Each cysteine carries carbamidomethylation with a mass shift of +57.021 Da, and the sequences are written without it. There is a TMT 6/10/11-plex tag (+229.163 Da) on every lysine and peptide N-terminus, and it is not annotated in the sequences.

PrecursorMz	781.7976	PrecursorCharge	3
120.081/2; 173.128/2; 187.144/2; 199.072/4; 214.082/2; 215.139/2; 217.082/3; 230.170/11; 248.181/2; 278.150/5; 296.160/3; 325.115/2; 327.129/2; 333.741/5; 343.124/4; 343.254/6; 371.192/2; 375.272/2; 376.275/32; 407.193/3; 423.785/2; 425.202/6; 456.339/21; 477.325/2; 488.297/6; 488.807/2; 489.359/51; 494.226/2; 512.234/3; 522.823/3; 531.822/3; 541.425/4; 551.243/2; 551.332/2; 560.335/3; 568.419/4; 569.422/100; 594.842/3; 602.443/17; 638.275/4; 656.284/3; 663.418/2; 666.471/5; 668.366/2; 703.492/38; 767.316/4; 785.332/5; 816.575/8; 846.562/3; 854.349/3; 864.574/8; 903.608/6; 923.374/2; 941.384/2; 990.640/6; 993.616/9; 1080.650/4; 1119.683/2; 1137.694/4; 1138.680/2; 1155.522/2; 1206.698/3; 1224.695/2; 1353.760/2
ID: LLLPPTESGSESSITILK
Posterior probability: 99%
Mods: only the fixed ones
Chemical formula: C100[13C]8H185N21[15N]2O33
From protein: Neural cell adhesion molecule L1-like protein (CHL1, O00533)
Protein positions: 237-254
Organism: Homo sapiens
Order not shown by the fragments: P5-T6, G9-S10
Peak assignments: b3 = 569.422, y2 = 489.359, y4 = 703.492, y1 = 376.275, b2 = 456.339, y3 = 602.443, intact tag = 230.170, b7 = 993.616, y5 = 816.575, b6 = 864.574, b1 = 343.254, y7 = 990.640, int. PPTE = 425.202, y6 = 903.608, int. PPT-H2O = 278.150, b4 = 666.471, b8 = 1080.650, int. ES-H2O = 199.072, a3 = 541.425, int. PPTES = 512.234, b6-H2O = 846.562, int. ES = 217.082, int. PPT = 296.160, b10 = 1224.695, int. IT = 215.139, y8 = 1119.683, int. IT-CO = 187.144

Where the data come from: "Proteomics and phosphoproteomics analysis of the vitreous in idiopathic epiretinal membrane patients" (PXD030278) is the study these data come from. Sample origin: Homo sapiens. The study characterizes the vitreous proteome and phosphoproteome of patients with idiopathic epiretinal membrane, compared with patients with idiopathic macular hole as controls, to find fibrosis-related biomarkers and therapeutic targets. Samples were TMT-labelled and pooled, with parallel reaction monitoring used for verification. Recorded for this sample: material: vitreous humor. Digestion was done with trypsin. MS2 spectra: HCD, acquired on Orbitrap Exploris 480.